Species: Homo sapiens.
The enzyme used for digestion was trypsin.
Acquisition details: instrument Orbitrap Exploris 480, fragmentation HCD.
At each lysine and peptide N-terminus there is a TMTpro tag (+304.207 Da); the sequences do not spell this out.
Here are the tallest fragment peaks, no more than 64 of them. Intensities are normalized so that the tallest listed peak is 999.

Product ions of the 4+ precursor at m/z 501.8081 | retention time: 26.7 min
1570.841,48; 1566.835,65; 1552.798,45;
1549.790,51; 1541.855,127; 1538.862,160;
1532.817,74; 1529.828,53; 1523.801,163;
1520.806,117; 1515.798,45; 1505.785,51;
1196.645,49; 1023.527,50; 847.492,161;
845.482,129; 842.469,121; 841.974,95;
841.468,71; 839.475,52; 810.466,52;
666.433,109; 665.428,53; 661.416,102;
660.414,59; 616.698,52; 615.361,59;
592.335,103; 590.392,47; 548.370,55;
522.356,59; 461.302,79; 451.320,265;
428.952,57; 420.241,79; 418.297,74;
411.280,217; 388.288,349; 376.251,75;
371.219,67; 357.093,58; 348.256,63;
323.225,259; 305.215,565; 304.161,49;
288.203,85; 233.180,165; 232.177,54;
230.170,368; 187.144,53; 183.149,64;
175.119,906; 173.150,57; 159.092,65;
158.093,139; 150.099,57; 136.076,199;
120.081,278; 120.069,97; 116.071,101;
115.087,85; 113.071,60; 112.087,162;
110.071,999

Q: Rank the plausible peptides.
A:
  AKMEDTLKR 0.99

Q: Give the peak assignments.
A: 175.119: y1, 305.215: tag ion, 411.280: y4^2, 112.087: R-NH3 immonium, 158.093: y1-NH3, 592.335: b5^2, 376.251: b1, 348.256: a1, 590.392: y2-NH3

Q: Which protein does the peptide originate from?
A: Glycine--tRNA ligase (GARS1, P41250), residues 122 to 130.

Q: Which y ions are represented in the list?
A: y1 and y4.

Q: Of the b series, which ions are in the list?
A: b1 and b5.